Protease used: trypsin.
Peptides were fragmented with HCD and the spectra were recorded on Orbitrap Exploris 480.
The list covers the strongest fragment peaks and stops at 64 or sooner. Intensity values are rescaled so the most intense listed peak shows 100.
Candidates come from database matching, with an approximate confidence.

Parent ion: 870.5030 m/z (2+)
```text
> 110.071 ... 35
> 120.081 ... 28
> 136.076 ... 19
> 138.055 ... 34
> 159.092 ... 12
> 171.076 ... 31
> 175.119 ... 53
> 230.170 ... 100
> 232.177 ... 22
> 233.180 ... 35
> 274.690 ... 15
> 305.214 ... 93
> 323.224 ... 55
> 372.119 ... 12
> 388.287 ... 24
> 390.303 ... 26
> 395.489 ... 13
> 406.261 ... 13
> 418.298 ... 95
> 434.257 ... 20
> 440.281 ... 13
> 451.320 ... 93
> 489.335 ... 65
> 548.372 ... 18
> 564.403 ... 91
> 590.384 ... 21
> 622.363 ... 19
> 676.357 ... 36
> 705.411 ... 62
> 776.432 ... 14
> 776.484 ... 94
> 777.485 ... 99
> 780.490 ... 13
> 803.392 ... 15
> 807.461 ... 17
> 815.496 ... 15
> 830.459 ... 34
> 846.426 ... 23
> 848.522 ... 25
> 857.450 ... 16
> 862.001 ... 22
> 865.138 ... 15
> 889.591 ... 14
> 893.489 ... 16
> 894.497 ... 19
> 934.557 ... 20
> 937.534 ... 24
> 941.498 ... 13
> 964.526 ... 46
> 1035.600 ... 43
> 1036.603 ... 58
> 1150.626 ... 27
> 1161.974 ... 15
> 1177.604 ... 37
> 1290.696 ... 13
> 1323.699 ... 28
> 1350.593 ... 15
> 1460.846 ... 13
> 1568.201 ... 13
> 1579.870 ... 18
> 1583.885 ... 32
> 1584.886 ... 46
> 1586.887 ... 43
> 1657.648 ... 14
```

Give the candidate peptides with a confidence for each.
[TMTpro]-LATN[Deamidated]TSAPDLK[TMTpro]
Chance of being right: 99%

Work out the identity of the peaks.
451.320 = y1 | 564.403 = y2 | 776.484 = y4 | 934.557 = y6 | 1035.600 = y7 | 1150.626 = y8 | 418.298 = b1 | 489.335 = b2 | 590.384 = b3 | 705.411 = b4 | 893.489 = b6 | 964.526 = b7 | 390.303 = a1 | 305.214 = cleaved tag

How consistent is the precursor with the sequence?
The calculated value is m/z 870.5054, and the resulting error is -2.7 ppm.